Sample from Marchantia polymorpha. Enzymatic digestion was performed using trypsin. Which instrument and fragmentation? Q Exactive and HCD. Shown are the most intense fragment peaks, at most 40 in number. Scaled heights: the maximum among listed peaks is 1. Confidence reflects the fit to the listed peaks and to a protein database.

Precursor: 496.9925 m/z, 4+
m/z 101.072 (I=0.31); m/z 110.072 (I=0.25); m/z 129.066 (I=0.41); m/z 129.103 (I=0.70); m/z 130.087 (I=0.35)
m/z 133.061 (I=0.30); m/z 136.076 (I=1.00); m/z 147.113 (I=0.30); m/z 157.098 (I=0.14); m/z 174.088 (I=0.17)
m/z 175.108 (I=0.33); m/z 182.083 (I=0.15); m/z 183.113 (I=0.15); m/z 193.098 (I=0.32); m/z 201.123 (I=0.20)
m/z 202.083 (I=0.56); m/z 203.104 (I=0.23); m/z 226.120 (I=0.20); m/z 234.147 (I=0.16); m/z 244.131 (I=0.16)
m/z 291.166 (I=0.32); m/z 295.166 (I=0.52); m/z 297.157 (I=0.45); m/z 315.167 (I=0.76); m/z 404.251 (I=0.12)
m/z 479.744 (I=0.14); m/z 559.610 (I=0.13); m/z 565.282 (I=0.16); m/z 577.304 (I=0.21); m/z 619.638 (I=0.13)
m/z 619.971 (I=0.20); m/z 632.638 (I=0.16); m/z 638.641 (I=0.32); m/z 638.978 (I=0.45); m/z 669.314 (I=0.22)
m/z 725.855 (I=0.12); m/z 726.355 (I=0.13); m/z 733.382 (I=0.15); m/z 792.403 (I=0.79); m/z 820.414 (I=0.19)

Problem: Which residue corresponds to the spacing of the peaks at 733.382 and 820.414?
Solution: A residue mass of 87.032, that of serine (S), matches the observed gap of 87.032.

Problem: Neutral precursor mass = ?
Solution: Using (m/z − 1.00728) × 4, the mass is 1983.941 Da.

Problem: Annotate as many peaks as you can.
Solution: a2 101.072, immonium H 110.072, b2 129.066, y1-H2O 129.103, y1-NH3 130.087, immonium Y 136.076, y1 147.113, int GSG 202.083, y2 234.147, int DK 244.131, y3 291.166, y6^2 295.166, y4 404.251, y17^3 565.282, y18^3 619.638, y18^3 13C 619.971, y19^3 638.641, y19^3 13C 638.978, y14^2 669.314, y15^2 725.855, y15^2 13C 726.355, y8 733.382, y9 820.414

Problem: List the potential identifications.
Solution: AGYDKLGHEGHSGSGQLGSK - very high

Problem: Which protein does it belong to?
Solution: Uncharacterized protein (AXG93_938s1040, A0A176VRJ9), residues 678 to 697; it is shared, with other genes numbering 1.